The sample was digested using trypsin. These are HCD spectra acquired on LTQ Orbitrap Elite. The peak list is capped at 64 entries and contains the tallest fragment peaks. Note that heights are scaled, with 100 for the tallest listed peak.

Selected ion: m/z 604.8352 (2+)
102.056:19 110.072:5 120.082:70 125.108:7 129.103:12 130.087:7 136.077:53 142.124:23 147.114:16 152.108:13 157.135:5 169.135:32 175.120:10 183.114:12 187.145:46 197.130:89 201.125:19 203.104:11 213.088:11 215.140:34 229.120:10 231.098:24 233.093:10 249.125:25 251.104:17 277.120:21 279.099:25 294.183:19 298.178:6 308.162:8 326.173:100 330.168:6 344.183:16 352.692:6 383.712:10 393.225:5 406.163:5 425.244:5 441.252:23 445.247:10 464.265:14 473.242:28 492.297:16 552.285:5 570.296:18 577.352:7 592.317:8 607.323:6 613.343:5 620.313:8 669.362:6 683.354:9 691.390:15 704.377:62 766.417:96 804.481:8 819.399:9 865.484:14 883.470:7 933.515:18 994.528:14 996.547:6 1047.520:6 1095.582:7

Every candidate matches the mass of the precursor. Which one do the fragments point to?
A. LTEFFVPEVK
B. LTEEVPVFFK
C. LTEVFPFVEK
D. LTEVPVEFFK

D
Looking at matched b and y ions, we get 6 for A, 8 for B, 9 for C and 12 for D.

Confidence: 0.99
Assignments:
* 326.173 = b3-H2O
* 766.417 = y6
* 197.130 = b2-H2O
* 120.082 = immonium F
* 187.145 = a2
* 215.140 = b2
* 473.242 = internal-PVEF
* 231.098 = internal-TE
* 441.252 = y3
* 102.056 = immonium E
* 201.125 = internal-EV-CO
* 294.183 = y2
* 570.296 = y4
* 344.183 = b3
* 147.114 = y1
* 994.528 = y8
* 865.484 = y7
* 129.103 = y1-H2O
* 203.104 = internal-TE-CO
* 213.088 = internal-TE-H2O
* 229.120 = internal-EV
* 383.712 = y6^2
* 620.313 = internal-PVEFF
* 130.087 = y1-NH3
* 1095.582 = y9
* 669.362 = y5
* 330.168 = internal-TEV
* 552.285 = y4-H2O
* 425.244 = b4-H2O
Probable co-eluting peptide: FEELNIAAFR (2+, m/z 605.32): y1 175.120, b2 277.120, y3 393.225, b3 406.163, y4 464.265, y5 577.352, y6 691.390, y7 804.481, y8 933.515